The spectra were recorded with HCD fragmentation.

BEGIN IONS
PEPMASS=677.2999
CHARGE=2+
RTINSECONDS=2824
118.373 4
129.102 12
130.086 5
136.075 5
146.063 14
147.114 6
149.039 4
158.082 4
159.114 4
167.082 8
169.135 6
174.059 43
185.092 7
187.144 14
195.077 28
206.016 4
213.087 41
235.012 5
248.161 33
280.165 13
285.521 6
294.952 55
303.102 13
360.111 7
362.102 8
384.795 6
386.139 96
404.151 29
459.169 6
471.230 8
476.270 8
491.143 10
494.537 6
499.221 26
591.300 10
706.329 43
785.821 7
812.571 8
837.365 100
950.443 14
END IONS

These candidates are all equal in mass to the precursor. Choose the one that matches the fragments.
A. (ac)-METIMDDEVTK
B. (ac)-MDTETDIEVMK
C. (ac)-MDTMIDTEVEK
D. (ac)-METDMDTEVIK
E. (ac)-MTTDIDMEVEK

A; (ac)-METIMDDEVTK.

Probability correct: 99%
Assigned peaks: 837.37 -> y7, 386.14 -> b3-H2O, 174.06 -> b1, 706.33 -> y6, 248.16 -> y2, 404.15 -> b3, 499.22 -> b4-H2O, 950.44 -> y8, 146.06 -> a1, 303.10 -> b2, 129.10 -> y1-H2O, 591.30 -> y5, 491.14 -> MDDE internal, 476.27 -> y4, 362.10 -> MDD internal, 147.11 -> y1, 130.09 -> y1-NH3